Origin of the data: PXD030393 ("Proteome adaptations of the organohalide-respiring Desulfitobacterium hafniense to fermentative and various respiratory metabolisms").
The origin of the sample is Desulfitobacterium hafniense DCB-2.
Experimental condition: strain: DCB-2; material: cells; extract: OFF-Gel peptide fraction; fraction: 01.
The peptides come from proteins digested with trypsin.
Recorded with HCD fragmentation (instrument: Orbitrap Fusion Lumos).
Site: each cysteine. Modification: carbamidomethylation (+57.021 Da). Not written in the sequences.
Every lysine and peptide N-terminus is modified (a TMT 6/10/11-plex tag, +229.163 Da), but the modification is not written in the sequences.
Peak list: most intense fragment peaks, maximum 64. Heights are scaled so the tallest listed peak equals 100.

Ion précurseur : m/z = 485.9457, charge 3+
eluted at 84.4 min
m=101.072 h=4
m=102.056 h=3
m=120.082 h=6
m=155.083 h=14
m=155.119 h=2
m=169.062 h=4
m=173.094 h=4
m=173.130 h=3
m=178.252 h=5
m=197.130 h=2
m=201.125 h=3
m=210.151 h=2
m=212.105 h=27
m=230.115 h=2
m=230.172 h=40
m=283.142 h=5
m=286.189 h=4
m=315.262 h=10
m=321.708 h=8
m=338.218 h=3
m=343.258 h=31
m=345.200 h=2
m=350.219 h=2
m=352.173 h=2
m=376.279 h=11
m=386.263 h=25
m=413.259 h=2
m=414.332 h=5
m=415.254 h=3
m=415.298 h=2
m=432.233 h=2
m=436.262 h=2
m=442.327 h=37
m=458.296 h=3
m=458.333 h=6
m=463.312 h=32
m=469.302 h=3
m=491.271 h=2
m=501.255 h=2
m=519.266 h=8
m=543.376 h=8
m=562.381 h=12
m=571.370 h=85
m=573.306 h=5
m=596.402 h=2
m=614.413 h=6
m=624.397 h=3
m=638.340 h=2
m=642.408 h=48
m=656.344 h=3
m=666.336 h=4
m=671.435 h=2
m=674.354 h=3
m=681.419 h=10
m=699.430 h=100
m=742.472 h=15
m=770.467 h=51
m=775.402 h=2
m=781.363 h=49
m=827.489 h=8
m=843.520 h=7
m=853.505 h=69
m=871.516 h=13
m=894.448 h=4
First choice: DSSFDIVSK (very high, 99%)
Modified residues: only the fixed ones; Molecular formula: C59[13C]8H108N12[15N]2O21; Calculated mass: 1454.8023 Da; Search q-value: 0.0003; Protein's organism: Desulfitobacterium hafniense; Observed mass: 1454.815 Da; Order not fixed by the main ion series: none
Peak annotations:
mz,ion
120.082,immonium F
230.172,intact tag
345.200,b1
376.279,y1
432.233,b2
463.312,y2
491.271,a3
501.255,b3-H2O
519.266,b3
562.381,y3
638.340,a4
666.336,b4
781.363,b5
894.448,b6